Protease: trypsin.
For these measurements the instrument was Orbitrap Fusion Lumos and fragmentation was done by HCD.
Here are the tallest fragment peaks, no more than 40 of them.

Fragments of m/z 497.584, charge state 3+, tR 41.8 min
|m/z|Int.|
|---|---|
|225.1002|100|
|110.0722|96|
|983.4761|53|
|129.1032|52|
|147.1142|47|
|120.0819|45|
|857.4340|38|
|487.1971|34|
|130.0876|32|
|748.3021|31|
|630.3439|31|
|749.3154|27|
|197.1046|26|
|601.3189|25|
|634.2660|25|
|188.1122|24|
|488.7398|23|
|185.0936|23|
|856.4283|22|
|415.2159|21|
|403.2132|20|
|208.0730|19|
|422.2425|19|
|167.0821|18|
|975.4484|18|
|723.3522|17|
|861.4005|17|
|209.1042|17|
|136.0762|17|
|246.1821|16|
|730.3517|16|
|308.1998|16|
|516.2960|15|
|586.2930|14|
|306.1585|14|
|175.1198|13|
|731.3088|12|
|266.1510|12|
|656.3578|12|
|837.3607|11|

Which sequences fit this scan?
1) HAPPINMESVHMK 0.99

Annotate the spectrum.
* 147.1142 = y1
* 415.2159 = y3
* 601.3189 = y5
* 861.4005 = y7
* 975.4484 = y8
* 209.1042 = b2
* 306.1585 = b3
* 403.2132 = b4
* 516.2960 = b5
* 630.3439 = b6
* 129.1032 = y1-H2O
* 130.0876 = y1-NH3
* 266.1510 = internal APP
* 308.1998 = internal PPI
* 422.2425 = internal PPIN
* 110.0722 = Imm-H

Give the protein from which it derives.
Coatomer subunit delta (ARCN1, P48444), residues 265 to 277.